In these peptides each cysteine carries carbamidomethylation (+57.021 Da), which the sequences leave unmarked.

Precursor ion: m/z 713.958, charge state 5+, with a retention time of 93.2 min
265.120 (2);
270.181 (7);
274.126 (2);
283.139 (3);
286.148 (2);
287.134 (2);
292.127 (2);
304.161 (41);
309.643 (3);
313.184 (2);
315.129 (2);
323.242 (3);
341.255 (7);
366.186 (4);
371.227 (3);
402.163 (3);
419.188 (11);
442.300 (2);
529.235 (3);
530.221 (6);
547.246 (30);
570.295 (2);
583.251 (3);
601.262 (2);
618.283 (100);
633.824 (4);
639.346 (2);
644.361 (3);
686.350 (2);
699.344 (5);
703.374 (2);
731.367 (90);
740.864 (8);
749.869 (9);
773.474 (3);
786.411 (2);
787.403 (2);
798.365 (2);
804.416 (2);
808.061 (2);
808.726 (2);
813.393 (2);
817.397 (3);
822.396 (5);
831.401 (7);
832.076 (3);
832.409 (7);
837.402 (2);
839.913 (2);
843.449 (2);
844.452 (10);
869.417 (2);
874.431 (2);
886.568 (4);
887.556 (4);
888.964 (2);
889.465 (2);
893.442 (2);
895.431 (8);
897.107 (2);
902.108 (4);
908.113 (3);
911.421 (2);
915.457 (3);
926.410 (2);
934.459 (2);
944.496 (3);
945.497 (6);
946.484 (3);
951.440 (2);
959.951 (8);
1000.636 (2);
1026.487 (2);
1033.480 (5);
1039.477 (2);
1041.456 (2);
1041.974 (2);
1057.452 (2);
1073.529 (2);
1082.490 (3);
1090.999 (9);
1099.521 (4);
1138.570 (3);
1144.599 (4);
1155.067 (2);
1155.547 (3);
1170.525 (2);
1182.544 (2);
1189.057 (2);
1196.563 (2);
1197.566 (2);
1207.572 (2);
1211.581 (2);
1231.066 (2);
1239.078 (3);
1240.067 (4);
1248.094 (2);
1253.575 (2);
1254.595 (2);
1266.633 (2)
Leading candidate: VKLTSDAQTGHQMTYQEFDKIAQTLIAQDER (0.99)
Matched intensity: 77%; Taxon: Streptococcus mutans
Fragment assignments: [(304.161, "y2"), (419.188, "y3"), (547.246, "y4"), (274.126, "y4++"), (618.283, "y5"), (309.643, "y5++"), (731.367, "y6"), (366.186, "y6++"), (844.452, "y7"), (945.497, "y8"), (1144.599, "y10"), (888.964, "y15++"), (341.255, "b3"), (442.300, "b4"), (644.361, "b6"), (843.449, "b8"), (944.496, "b9"), (1138.570, "b11"), (1266.633, "b12"), (633.824, "b12++"), (699.344, "b13++"), (749.869, "b14++"), (831.401, "b15++"), (895.431, "b16++"), (959.951, "b17++"), (1033.480, "b18++"), (1090.999, "b19++"), (1211.581, "b21++"), (808.061, "b21+++"), (874.431, "b23+++"), (908.113, "b24+++"), (286.148, "y2-H2O"), (287.134, "y2-NH3"), (402.163, "y3-NH3"), (529.235, "y4-H2O"), (530.221, "y4-NH3"), (265.120, "y4-H2O++"), (601.262, "y5-NH3"), (323.242, "b3-H2O"), (740.864, "b14-H2O++"), (822.396, "b15-H2O++"), (951.440, "b17-NH3++"), (1082.490, "b19-NH3++"), (292.127, "YQ internal"), (313.184, "IAQ internal"), (315.129, "DAQ internal"), (889.465, "y15++ isotope")]

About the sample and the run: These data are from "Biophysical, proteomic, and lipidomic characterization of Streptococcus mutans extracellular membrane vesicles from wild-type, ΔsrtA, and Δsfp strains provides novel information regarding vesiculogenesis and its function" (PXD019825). The sample originates from Streptococcus mutans serotype C. Proteins were proteolysed with trypsin. Instrument | Q Exactive HF.